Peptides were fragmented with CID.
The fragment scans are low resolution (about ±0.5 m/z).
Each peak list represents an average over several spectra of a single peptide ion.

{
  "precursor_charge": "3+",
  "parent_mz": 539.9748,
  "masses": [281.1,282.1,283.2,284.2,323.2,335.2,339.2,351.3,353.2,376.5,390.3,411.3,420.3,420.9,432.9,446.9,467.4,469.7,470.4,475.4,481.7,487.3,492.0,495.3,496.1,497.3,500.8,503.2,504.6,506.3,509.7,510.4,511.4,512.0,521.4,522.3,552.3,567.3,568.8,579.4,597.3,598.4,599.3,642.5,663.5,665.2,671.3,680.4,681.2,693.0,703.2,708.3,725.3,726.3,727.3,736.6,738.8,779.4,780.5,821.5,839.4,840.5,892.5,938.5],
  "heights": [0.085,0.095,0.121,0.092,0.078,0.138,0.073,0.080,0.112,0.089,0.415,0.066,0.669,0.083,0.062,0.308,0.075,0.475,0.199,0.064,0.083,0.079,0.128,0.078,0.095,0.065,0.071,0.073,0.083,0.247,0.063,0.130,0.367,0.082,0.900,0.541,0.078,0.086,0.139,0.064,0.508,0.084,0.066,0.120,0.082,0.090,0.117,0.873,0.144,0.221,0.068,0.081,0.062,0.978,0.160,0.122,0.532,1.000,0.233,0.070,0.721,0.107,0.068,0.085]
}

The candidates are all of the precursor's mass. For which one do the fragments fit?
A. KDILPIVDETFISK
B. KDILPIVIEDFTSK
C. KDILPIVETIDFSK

Option B. For the b and y ions, the match counts are 13 for A, 20 for B and 13 for C.

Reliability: 0.99
Ion assignments: 335.2 y3, 339.2 b3-H2O, 390.3 b7^2, 411.3 y7-H2O^2, 420.3 y7^2, 446.9 b8^2, 469.7 y8^2, 511.4 b9^2, 567.3 b5, 568.8 b10^2, 597.3 y5, 598.4 y5+i, 642.5 b11^2, 680.4 b6, 693.0 b12^2, 708.3 y6-H2O, 726.3 y6, 727.3 y6+i, 736.6 b13^2 or y13-H2O^2, 779.4 b7, 780.5 b7+i, 839.4 y7, 840.5 y7+i, 892.5 b8, 938.5 y8